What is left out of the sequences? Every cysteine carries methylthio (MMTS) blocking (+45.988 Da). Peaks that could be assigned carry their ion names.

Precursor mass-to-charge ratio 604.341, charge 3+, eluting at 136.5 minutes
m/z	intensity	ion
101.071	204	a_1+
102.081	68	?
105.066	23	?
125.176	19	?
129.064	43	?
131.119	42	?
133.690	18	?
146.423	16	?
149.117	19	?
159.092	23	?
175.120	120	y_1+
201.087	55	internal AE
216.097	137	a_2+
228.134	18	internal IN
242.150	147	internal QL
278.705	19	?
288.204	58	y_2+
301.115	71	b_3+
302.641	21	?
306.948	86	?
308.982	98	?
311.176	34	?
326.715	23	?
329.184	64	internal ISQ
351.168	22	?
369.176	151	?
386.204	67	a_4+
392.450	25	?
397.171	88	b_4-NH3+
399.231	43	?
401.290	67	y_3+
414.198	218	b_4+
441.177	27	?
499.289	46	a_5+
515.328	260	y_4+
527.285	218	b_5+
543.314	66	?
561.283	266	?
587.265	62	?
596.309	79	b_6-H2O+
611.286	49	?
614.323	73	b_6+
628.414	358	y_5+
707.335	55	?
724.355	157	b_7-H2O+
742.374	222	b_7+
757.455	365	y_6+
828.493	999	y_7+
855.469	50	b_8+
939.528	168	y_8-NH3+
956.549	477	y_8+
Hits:
1) QDGIISQLQAEINLLR: 99%
Modifications: none
Bond coverage: 13 of 15
Neutral mass: 1810.001 Da
Order not fixed by the main ion series: Q1-G3

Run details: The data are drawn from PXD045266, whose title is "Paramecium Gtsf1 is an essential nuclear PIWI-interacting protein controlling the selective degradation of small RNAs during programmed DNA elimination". The biological source of the sample is Paramecium triaurelia. Conditions of this sample: strain: 51; material: whole cells; time: about 1.5 h before onset of autogamy; extract: anti-FLAG immunoprecipitation. Enzyme used for proteolysis: trypsin. Which instrument? LTQ Orbitrap Elite.